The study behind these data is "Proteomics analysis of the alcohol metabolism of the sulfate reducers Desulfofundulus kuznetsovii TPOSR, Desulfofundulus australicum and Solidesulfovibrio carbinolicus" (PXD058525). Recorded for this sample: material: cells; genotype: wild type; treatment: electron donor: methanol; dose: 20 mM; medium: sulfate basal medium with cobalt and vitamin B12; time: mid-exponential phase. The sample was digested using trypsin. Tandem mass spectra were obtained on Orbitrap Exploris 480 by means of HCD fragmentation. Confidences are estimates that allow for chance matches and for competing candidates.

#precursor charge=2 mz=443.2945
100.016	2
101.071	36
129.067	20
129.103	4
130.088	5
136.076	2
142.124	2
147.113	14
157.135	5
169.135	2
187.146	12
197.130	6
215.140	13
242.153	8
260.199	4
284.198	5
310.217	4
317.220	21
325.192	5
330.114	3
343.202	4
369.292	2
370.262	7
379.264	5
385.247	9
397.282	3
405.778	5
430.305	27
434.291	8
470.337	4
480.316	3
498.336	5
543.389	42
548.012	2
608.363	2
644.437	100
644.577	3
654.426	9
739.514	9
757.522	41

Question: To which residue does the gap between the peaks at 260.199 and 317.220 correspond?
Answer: The spacing comes out at 57.021. That corresponds to glycine (G), residue mass 57.021.

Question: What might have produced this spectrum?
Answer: GALTLLGIK
Posterior probability: 0.99

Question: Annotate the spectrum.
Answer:
644.437	y6
543.389	y5
757.522	y7
101.071	a2
430.305	y4
317.220	y3
129.067	b2
147.113	y1
215.140	int LT
187.146	int LT-CO
739.514	y7-H2O
385.247	int TLLG
242.153	b3
434.291	precursor-H2O++
370.262	y7-H2O++
197.130	int LT-H2O
379.264	y7++
405.778	y8-H2O++
325.192	b4-H2O
130.088	y1-NH3
284.198	int LLG
129.103	y1-H2O
260.199	y2
343.202	b4
397.282	int LLGI

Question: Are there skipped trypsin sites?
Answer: None.